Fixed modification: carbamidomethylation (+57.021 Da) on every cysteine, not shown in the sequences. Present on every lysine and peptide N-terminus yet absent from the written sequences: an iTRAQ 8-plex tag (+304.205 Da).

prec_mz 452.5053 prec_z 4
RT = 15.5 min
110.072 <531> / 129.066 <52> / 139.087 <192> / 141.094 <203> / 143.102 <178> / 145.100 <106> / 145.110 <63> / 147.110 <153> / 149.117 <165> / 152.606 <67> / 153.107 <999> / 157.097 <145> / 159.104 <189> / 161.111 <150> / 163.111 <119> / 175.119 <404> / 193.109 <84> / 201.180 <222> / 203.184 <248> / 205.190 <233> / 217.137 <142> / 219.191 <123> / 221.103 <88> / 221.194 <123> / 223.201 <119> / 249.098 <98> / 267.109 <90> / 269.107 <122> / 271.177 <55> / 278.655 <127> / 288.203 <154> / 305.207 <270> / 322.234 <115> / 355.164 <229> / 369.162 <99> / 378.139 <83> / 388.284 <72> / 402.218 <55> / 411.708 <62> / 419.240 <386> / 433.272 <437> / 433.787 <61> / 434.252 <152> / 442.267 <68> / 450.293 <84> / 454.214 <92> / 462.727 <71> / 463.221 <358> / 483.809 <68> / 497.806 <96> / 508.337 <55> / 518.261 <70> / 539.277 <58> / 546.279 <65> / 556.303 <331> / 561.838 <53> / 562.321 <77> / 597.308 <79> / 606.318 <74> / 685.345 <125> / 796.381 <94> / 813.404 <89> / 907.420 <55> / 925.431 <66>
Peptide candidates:
1. QKEQEHMIR: almost certain, 99%
Modifications: only the fixed ones | Elemental formula: C63[13C]14H131N23[15N]2O22S | Monoisotopic mass: 1806.0032 Da | Precursor error: -6.1 ppm | Share of listed intensity explained: 31% | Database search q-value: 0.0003 | Neutral mass: 1805.992 Da | Stretches of unproven order: K2-E3
Identified fragments:
mz,ion
110.072,immonium H
175.119,y1
271.177,y2-NH3
278.655,y4 2+
288.203,y2
402.218,y3-NH3
419.240,y3
433.272,b1
462.727,y7-H2O 2+
497.806,b3 2+
539.277,y4-NH3
556.303,y4
561.838,b4 2+
685.345,y5
796.381,y6-NH3
813.404,y6

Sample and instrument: Biological source: Sus scrofa domesticus. Sample conditions: run type: fraction series; strain: Duroc x Landrace x Large White crossbred; material: longissimus dorsi skeletal muscle; multiplexed diets: control (1.31% lysine), lysine deficiency (0.83% lysine), lysine rescue, pooled reference; fraction: 8. Cleavage enzyme: trypsin. Instrument used: Orbitrap Fusion. Fragmentation used: HCD.